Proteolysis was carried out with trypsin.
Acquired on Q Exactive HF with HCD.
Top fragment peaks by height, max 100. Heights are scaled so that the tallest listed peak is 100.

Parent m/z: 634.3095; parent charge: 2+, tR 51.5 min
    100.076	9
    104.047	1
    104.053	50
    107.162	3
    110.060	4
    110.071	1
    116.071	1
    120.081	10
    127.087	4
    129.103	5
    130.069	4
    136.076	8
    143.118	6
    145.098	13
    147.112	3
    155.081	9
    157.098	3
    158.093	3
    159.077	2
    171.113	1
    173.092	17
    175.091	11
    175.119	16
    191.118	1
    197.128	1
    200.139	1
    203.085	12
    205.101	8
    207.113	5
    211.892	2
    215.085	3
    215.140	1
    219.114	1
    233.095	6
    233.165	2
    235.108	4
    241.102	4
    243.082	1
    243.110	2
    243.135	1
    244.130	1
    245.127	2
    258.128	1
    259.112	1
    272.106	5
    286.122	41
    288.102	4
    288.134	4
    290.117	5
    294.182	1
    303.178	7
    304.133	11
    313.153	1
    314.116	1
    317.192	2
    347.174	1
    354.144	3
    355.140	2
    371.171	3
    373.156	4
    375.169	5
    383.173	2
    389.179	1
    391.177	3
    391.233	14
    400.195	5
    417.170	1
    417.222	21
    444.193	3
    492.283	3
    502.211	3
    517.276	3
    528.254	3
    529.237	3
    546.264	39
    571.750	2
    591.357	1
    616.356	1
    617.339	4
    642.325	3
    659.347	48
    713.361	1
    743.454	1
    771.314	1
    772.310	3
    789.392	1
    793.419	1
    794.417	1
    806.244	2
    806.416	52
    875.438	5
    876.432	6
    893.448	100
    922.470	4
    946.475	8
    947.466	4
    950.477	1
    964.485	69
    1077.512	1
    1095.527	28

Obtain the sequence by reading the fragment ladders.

A neutral mass of 1266.604 Da follows from the precursor at m/z 634.3095 with charge 2+.

y series, read from the C-terminus, beginning at water plus a proton (19.018):
y1 175.119: +156.101 = R
y2 303.178: +128.059 = Q
y3 417.222: +114.044 = N
y4 546.264: +129.042 = E
y5 659.347: +113.083 = L/I
y6 806.416: +147.069 = F
y7 893.448: +87.032 = S
y8 964.485: +71.037 = A
y9 1095.527: +131.042 = M
The last y ion falls 172.08 short of MH+, which corresponds to a mass that would fit A + T

b series (read from the N-terminus; start 1.007, a proton):
b2 173.092: +172.085 = a mass that would fit A + T
b3 304.133: +131.041 = M
b4 375.169: +71.036 = A

The steps fix [gap 172.085]MASFLENQR, where a mass stands for residues that they leave open. Any L could be I.

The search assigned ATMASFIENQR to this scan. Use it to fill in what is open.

AT accounts for the 172.085 gap (calc. 172.085).
Total: 1266.603 Da calculated, 1266.604 Da from the precursor.

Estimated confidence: 99%
Fragment assignments: 104.05 (imm. M), 120.08 (imm. F), 145.10 (a2), 155.08 (b2-H2O), 158.09 (y1-NH3), 159.08 (internal-AS), 173.09 (b2), 175.09 (internal-MA-CO), 175.12 (y1), 203.09 (internal-MA), 205.10 (internal-TM-CO), 207.11 (internal-SF-CO), 215.09 (internal-TM-H2O), 215.14 (internal-IE-CO), 233.10 (internal-TM), 235.11 (internal-SF), 243.11 (internal-NQ), 243.14 (internal-IE), 272.11 (internal-MAS-H2O), 286.12 (b3-H2O), 290.12 (internal-MAS), 303.18 (y2), 304.13 (b3), 347.17 (a4), 375.17 (b4), 400.20 (y3-NH3), 417.22 (y3), 444.19 (b5-H2O), 528.25 (y4-H2O), 529.24 (y4-NH3), 546.26 (y4), 642.33 (y5-NH3), 659.35 (y5), 789.39 (y6-NH3), 806.42 (y6), 875.44 (y7-H2O), 893.45 (y7), 946.48 (y8-H2O), 947.47 (y8-NH3), 964.49 (y8), 1077.51 (y9-H2O), 1095.53 (y9)